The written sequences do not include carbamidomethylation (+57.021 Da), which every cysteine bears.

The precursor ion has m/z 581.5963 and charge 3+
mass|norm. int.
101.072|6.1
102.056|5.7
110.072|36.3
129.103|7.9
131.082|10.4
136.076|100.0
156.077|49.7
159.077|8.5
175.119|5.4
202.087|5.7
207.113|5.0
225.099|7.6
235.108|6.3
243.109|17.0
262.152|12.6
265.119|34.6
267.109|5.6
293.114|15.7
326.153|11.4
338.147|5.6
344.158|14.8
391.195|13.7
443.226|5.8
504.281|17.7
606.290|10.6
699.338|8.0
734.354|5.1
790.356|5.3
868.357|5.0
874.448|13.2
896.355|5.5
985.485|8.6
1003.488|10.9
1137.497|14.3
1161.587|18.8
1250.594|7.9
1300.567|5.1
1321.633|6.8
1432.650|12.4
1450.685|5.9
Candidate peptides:
- YEEAHEHLQYVTSH 0.99
Modified residues: none
Chemical formula: C77H107N21O26
Calculated mass: 1741.7696 Da
Bonds covered: 11 of 13
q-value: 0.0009
Peptide ends: one end was not made by the enzyme
Assignments: {"Imm-Q": 101.07, "Imm-E": 102.06, "Imm-H": 110.07, "Imm-Y": 136.08, "y1": 156.08, "y2-H2O": 225.10, "y2": 243.11, "a2": 265.12, "HE internal": 267.11, "b2": 293.11, "EAH internal": 338.15, "y3": 344.16, "y4": 443.23, "LQYV internal": 504.28, "y5": 606.29, "y6": 734.35, "y13++": 790.36, "a7": 868.36, "b7": 896.36, "b9": 1137.50, "y10": 1250.59, "b10": 1300.57, "y11": 1321.63, "y12": 1450.69}

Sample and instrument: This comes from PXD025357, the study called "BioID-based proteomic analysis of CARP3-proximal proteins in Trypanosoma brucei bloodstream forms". Sample: Trypanosoma brucei. Sample details: material: cells; time: bloodstream form. The digestion used trypsin. Acquisition instrument: Q Exactive. Charge deconvolution was applied to those fragments whose charge was readable.